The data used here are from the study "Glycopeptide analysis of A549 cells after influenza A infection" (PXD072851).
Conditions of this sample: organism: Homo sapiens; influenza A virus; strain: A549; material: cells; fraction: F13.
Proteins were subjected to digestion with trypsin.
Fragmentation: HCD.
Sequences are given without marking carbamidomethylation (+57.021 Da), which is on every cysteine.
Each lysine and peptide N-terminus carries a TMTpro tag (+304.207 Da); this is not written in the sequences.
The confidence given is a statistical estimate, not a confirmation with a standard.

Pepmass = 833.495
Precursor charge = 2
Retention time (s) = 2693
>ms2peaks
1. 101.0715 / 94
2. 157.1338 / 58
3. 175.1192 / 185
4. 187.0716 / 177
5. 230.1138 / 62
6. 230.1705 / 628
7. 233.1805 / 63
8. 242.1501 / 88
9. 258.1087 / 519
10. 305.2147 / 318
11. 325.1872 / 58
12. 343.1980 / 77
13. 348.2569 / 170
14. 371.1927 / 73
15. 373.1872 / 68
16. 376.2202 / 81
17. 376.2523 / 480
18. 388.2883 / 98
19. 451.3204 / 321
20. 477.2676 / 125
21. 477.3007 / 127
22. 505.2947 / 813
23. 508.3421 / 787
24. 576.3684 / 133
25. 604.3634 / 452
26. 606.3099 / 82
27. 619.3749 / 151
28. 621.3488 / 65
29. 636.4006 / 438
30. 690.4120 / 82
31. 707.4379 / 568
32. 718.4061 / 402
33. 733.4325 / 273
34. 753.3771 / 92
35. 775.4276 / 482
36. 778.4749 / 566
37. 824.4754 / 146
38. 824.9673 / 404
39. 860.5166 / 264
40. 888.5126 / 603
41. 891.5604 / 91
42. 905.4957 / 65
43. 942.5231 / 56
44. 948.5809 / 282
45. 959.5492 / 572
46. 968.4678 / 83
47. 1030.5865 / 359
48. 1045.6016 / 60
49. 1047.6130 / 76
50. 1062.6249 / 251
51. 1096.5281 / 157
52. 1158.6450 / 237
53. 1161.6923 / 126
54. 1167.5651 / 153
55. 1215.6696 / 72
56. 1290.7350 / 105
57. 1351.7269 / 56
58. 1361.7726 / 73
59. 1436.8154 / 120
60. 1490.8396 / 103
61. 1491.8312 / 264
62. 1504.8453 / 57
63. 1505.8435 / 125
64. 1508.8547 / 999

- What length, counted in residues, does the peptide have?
  Peptide length = 11 residues.

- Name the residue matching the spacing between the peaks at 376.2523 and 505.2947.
  They sit 129.0424 apart, and that matches glutamate (E) (residue mass 129.0426).

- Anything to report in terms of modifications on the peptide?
  Modifications to report: none.

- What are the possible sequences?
  AEVNGLAAQGK
Confidence: very high, 99%

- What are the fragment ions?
  101.0715 = imm. Q, 242.1501 = internal GLA, 305.2147 = cleaved tag, 348.2569 = a1, 376.2523 = b1, 451.3204 = y1, 477.3007 = a2, 505.2947 = b2, 508.3421 = y2, 576.3684 = a3, 604.3634 = b3, 619.3749 = y3-NH3, 636.4006 = y3, 690.4120 = y4-NH3, 707.4379 = y4, 718.4061 = b4, 775.4276 = b5, 778.4749 = y5, 860.5166 = a6, 888.5126 = b6, 891.5604 = y6, 942.5231 = b7-NH3, 948.5809 = y7, 959.5492 = b7, 1030.5865 = b8, 1045.6016 = y8-NH3, 1062.6249 = y8, 1158.6450 = b9, 1161.6923 = y9, 1215.6696 = b10, 1290.7350 = y10